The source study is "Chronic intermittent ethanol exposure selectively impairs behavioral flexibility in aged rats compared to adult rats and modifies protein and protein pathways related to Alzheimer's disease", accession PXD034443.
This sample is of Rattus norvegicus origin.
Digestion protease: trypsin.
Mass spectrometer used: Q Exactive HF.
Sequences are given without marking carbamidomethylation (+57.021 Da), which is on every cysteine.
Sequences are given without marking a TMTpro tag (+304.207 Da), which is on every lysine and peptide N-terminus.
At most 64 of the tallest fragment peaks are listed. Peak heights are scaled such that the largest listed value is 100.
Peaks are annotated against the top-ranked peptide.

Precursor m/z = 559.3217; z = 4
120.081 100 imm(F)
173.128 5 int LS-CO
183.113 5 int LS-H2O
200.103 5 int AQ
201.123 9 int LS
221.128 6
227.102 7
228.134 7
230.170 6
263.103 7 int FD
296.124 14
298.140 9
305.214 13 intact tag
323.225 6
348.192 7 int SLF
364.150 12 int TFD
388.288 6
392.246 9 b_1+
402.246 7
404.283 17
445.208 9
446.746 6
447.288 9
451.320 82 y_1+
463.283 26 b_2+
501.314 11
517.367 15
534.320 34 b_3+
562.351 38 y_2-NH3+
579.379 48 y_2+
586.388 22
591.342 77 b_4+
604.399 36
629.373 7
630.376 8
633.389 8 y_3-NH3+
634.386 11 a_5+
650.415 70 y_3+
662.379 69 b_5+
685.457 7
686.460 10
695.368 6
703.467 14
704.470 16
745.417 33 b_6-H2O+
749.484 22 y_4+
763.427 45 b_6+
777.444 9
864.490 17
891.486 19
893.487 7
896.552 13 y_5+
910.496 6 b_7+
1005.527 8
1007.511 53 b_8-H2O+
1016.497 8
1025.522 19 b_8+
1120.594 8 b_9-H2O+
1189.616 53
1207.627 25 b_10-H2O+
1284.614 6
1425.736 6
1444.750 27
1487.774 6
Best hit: SAAGATFDLSLFVAQK (confidence 0.99)
Molecular formula: C90[13C]14H166N20[15N]4O29; Calculated monoisotopic mass: 2233.2604 Da; Error: -1.2 ppm; Backbone bonds with an ion: 13 of 15; Protein: Mitochondrial import receptor subunit TOM22 homolog (Tomm22, Q75Q41); Residues: 61-76; Species: Rattus norvegicus; Precursor neutral mass: 2233.258 Da; Order taken from the database: L9-L11